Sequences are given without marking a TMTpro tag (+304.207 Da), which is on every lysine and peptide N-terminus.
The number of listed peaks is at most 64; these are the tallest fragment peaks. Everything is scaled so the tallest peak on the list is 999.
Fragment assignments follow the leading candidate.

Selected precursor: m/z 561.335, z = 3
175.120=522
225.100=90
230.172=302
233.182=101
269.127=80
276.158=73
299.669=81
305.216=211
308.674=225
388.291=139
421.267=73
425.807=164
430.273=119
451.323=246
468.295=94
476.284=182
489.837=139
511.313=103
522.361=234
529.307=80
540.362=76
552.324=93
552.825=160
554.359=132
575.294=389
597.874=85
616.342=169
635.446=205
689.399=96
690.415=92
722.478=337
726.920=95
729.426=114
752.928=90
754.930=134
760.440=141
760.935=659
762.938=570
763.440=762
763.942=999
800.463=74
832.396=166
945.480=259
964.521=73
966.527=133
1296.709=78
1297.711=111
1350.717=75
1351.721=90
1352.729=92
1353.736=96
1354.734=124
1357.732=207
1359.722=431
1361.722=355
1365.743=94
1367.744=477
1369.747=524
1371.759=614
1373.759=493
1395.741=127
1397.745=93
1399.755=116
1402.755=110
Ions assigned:
  175.120 y1
  305.216 cleaved tag
  425.807 b2^2
  489.837 b3^2
  554.359 b4^2
  575.294 y5
  597.874 b5^2
  690.415 b7^2
  832.396 y7
  945.480 y8
Call: KLQESGQQR
Confidence: 90%
Elemental formula: C59[13C]14H126N18[15N]4O22; Monoisotopic mass: 1680.9768 Da; Bond coverage: 7 of 8; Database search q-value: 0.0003; From protein: Chitobiosyldiphosphodolichol beta-mannosyltransferase (Alg1, Q921Q3); Species: Mus musculus; Observed mass: 1680.983 Da; Residues the ladder does not order: G6-Q7

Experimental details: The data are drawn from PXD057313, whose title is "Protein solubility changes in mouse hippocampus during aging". The sample was obtained from Mus musculus. Sample conditions: run type: fraction series; material: hippocampus; fraction: 1. Protein cleavage by trypsin. These are HCD spectra acquired on Orbitrap Exploris 480.